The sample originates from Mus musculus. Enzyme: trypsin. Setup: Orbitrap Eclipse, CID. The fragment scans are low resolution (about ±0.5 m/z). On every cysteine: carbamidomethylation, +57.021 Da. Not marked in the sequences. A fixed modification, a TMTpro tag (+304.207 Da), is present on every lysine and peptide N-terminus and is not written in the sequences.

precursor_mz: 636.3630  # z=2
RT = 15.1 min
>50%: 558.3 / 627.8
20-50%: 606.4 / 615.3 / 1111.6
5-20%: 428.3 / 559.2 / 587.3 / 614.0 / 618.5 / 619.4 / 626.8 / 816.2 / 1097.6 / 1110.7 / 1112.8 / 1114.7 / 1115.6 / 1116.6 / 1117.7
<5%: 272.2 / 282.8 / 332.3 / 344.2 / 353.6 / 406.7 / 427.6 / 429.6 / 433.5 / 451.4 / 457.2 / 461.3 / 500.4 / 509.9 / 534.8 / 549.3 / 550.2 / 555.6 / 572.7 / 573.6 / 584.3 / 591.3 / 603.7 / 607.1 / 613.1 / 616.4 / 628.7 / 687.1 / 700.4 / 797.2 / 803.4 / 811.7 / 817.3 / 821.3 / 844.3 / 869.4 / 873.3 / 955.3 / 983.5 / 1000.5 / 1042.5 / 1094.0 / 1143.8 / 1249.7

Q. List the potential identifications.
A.
#1 GVYGYRPR | high

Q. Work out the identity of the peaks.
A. y2 (272.2) | y3 (428.3) | b2 (461.3) | y4 (591.3) | b3-H2O (606.4) | precursor-H2O^2 (627.8) | b6-NH3 (983.5) | b6 (1000.5) | b7 (1097.6)

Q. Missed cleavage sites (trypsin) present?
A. No missed sites.